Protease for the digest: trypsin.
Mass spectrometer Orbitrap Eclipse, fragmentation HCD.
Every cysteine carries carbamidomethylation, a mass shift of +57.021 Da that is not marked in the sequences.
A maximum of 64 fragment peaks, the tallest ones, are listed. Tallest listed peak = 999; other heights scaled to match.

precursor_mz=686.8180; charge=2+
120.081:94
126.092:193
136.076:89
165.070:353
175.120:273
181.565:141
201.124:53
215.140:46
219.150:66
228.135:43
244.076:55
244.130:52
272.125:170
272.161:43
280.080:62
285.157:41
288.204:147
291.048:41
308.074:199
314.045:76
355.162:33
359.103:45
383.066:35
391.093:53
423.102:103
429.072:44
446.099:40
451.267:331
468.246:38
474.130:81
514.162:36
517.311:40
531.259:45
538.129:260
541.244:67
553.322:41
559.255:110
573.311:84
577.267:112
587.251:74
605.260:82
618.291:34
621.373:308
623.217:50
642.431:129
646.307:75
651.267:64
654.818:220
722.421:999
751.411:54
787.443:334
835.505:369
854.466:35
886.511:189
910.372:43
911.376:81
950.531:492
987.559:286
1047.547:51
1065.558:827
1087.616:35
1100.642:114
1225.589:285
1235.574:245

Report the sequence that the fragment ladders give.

At charge 2+, a precursor m/z of 686.8180 gives a neutral mass of 1371.621 Da.

Reading the y ions from the C-terminus, with water plus a proton (19.018) as the start:
y1 175.120: +156.102 = R
y2 288.204: +113.084 = L/I
y3 451.267: +163.063 = Y
y? 621.373: +170.106 = a gap that could be A + V, or G + L/I
y? 722.421: +101.048 = T
y? 835.505: +113.084 = L/I
y? 950.531: +115.026 = D
y? 1065.558: +115.027 = D
y? 1225.589: +160.031 = C(+57.02)
Delta (MH+ - last y): 147.04 = M(+15.99)

The b ladder begins at 1.007 (a proton) and is read from the N-terminus:
b2 308.074: +307.067 = a gap that could be C(+57.02) + M(+15.99)
b3 423.102: +115.028 = D
b4 538.129: +115.027 = D

Sequence with mass gaps: M(ox)CDDLT<170.106>YLR. I and L are not distinguished.

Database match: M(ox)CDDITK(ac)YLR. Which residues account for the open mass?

170.106 Da is K(ac), whose residues add up to 170.106.
Calculated mass 1371.616 Da; observed 1371.621 Da.

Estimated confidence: 0.99
Peak annotations: 175.120 [y1 +R], 288.204 [y2 +L], 451.267 [y3 +Y], 621.373 [y4 +K(ac)], 722.421 [y5 +T], 835.505 [y6 +I], 950.531 [y7 +D], 1065.558 [y8 +D], 1225.589 [y9 +C], 308.074 [b2 +M(ox)C], 423.102 [b3 +D], 538.129 [b4 +D], 1047.547 [y8-H2O], 244.076 [b2-CH4SO], 359.103 [b3-CH4SO], 474.130 [b4-CH4SO], 280.080 [a2], 654.818 [prec-CH4SO++], 215.140 [internal IT], 272.161 [internal TK(ac)], 391.093 [internal CDD], 126.092 [Imm-K(ac)-NH3], 136.076 [Imm-Y]